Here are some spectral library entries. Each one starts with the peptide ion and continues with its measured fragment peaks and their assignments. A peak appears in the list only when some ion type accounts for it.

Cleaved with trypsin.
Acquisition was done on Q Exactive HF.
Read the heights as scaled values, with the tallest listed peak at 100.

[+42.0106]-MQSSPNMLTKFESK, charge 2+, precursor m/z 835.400
120.081  69 "imm(F)", 129.102  100 "y1-H2O", 146.063  46 "a1", 147.113  33 "y1", 174.058  62 "b1"
198.087  52 "internal QS-H2O", 212.103  56 "internal PN", 216.097  20 "internal QS", 234.145  47 "y2", 246.091  19 "internal NM"
302.116  47 "b2", 345.181  15 "y3-H2O", 371.139  46 "b3-H2O", 458.177  16 "b4-H2O", 510.258  31 "y4"
638.355  34 "y5", 739.397  26 "y6", 852.483  19 "y7", 983.506  19 "y8", 1194.638  18 "y10"
ID confidence: 99%